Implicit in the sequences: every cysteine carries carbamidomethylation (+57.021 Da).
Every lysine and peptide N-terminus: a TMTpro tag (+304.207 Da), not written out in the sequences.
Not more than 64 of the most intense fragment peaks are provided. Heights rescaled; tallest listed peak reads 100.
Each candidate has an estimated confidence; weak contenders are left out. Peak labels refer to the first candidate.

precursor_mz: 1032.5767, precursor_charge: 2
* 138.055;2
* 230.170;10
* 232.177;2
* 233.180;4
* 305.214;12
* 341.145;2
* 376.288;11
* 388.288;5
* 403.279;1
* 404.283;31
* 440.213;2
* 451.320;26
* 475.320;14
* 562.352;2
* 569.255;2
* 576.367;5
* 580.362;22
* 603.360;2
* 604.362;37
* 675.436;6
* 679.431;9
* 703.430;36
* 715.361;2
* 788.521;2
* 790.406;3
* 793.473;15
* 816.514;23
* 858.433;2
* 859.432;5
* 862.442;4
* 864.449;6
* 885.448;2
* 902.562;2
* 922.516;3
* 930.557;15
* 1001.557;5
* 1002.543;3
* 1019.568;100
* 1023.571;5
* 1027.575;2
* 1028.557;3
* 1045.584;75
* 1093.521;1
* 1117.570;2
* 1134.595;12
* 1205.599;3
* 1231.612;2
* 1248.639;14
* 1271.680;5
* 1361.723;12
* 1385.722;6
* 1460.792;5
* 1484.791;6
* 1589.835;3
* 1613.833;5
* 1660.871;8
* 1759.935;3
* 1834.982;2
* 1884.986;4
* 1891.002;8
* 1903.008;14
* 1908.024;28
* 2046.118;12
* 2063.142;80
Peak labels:
  451.320 y1+
  580.362 y2+
  679.431 y3+
  793.473 y4+
  922.516 y5+
  1019.568 y6+
  1134.595 y7+
  1248.639 y8+
  1361.723 y9+
  1460.792 y10+
  1589.835 y11+
  1660.871 y12+
  404.283 b1+
  475.320 b2+
  604.362 b3+
  703.430 b4+
  816.514 b5+
  930.557 b6+
  1045.584 b7+
  1271.680 b9+
  1385.722 b10+
  1484.791 b11+
  1613.833 b12+
  562.352 y2-H2O+
  1001.557 y6-H2O+
  1002.543 y6-NH3+
  1117.570 y7-NH3+
  1231.612 y8-NH3+
  1027.575 b7-H2O+
  1028.557 b7-NH3+
  376.288 a1+
  576.367 a3+
  675.436 a4+
  788.521 a5+
  902.562 a6+
  1023.571 p-H2O++
  341.145 PEN internal
  440.213 LNDP internal
  569.255 PENVE internal
  305.214 whole tag
Best hit: VAEVLNDPENVEK
Probability: 99%
Modified residues: only the fixed ones
Monoisotopic mass: 2063.1396 Da
Error: -0.4 ppm
Intensity explained: 73%
Stretches of unproven order: none

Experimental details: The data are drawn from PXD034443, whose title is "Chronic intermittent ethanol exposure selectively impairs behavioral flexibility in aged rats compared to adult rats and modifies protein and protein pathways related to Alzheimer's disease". The sample material stems from Rattus norvegicus. The sample: material: hippocampus; time: young adult (8 weeks old at start); tmt mix: ethanol gavage and water gavage rats; fraction: 18. The sample was digested using trypsin. Run on Q Exactive HF.